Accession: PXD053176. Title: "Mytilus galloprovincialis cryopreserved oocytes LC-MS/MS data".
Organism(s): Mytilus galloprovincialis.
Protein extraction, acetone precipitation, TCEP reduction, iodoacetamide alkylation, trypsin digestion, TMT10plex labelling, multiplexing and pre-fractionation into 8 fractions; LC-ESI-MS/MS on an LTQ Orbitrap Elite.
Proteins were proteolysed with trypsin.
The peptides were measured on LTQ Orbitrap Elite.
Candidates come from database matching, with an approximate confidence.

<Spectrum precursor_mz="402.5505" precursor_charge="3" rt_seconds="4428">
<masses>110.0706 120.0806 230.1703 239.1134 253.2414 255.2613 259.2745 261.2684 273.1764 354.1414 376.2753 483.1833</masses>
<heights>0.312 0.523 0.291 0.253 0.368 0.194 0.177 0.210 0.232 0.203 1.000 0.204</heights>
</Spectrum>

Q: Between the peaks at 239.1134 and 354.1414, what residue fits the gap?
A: Measured gap 115.0280 versus residue mass 115.0269: a match to aspartate (D).

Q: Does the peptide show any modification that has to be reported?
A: The answer is yes: a TMT 6/10/11-plex tag on K8.

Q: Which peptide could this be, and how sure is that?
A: {"HTDEFSIK[+229.1629]": "confident"}

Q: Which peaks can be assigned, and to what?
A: 376.2753 (y1), 239.1134 (b2), 354.1414 (b3), 483.1833 (b4), 110.0706 (imm H), 120.0806 (imm F), 230.1703 (cleaved tag)